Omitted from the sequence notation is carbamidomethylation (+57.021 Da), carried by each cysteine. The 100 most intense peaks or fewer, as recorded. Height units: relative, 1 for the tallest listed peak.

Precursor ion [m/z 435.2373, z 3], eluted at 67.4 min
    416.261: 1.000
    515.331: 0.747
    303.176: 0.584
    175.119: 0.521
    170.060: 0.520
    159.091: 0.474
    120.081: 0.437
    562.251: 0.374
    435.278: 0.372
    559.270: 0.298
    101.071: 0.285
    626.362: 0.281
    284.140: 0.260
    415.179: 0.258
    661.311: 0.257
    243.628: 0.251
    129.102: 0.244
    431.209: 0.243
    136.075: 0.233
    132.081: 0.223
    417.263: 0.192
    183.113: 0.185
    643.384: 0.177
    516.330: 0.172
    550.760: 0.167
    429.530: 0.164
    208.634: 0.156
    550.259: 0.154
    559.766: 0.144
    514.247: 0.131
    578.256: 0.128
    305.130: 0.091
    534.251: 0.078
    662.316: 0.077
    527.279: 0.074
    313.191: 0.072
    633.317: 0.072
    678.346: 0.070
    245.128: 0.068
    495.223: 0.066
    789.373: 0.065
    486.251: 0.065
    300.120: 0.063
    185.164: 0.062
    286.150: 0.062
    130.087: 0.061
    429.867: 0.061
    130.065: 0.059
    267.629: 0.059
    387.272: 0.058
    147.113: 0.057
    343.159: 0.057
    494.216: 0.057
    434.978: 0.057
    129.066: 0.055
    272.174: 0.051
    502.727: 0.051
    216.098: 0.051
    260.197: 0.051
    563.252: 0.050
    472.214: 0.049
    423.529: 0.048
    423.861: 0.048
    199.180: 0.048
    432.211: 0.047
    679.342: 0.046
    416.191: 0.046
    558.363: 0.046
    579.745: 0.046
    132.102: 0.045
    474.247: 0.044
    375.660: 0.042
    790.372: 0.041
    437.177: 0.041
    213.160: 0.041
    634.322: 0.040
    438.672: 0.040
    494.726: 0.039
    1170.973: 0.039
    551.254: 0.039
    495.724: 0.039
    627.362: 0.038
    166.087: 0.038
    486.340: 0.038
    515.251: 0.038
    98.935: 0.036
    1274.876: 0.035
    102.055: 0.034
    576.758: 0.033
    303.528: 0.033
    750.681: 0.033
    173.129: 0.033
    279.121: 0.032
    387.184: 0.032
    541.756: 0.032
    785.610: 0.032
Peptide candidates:
  FPWMVQVLQR (confidence 0.99)
PTMs: none
Monoisotopic mass: 1302.6907 Da
Precursor error: -0.5 ppm
Protein match: Peptidase S1 domain-containing protein (PSYICH_LOCUS4044, A0A9P0GAJ6)
Location: 57-66
Taxon: Psylliodes chrysocephalus
Neutral mass: 1302.690 Da
Residues the ladder does not order: F1-P2
Peak annotations:
416.261  y_3+
515.331  y_4+
303.176  y_2+
175.119  y_1+
159.091  immonium W
120.081  immonium F
562.251  b_4+
101.071  immonium Q
626.362  y_5-NH3+
284.140  int(PW)
415.179  int(PWM)
661.311  b_5+
431.209  b_3+
417.263  y_3+ isotope
643.384  y_5+
516.330  y_4+ isotope
208.634  y_3++
514.247  int(PWMV)
534.251  a_4+
662.316  b_5+ isotope
633.317  a_5+
245.128  b_2+
789.373  b_6+
185.164  int(VL-CO)
286.150  y_2-NH3+
563.252  b_4+ isotope
432.211  b_3+ isotope
790.372  b_6+ isotope
213.160  int(VL)
634.322  a_5+ isotope
627.362  y_5-NH3+ isotope
515.251  int(PWMV) isotope

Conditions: The material is from Psylliodes chrysocephalus. The peptides result from digestion with trypsin. The spectra come from Q Exactive, and fragmentation was by HCD.